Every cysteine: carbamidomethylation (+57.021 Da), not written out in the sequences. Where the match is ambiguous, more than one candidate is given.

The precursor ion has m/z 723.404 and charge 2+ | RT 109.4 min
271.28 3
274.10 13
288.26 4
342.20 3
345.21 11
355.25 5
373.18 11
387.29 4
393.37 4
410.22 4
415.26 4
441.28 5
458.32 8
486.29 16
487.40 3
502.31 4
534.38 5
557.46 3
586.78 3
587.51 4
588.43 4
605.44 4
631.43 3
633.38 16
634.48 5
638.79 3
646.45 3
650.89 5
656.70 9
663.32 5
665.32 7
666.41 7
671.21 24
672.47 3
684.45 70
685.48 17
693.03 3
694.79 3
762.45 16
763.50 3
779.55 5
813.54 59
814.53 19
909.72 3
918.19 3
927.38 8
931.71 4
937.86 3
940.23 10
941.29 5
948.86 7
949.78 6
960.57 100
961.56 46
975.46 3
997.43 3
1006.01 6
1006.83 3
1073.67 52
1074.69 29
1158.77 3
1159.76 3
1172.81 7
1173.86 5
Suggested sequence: MAAVLFEPWIIR
Reliability: 0.99
Molecular formula: C70H108N16O15S
Calculated monoisotopic mass: 1444.7901 Da
Bond coverage: 7 of 11
Peak labels:
  960.57 y7+
  684.45 y5+
  813.54 y6+
  1073.67 y8+
  961.56 y7+ isotope
  1074.69 y8+ isotope
  814.53 y6+ isotope
  685.48 y5+ isotope
  486.29 b5+
  633.38 b6+
  762.45 b7+
  274.10 b3+
  345.21 a4+
  373.18 b4+
  458.32 a5+
  1172.81 y9+
  355.25 b4-H2O+
  634.48 b6+ isotope
  1173.86 y9+ isotope
  288.26 y2+
  587.51 y4+
  763.50 b7+ isotope
  1158.77 b10+
  1159.76 b10+ isotope
  487.40 b5+ isotope
  271.28 y2-NH3+

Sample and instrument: Species in the dataset: Mesomycoplasma hyopneumoniae 232 and Mycoplasma feriruminatoris. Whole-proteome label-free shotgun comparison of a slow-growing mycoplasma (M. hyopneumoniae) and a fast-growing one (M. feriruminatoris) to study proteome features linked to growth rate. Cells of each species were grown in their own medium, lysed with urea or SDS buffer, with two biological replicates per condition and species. The sample: strain: 232; material: cells; medium: Hayflick medium without glucose with 0.5% sodium pyruvate; time: 48 h growth. The sample was digested using trypsin. The instrument was LTQ Orbitrap Velos, and the fragmentation method was CID. Fragment tolerance: 0.5 m/z.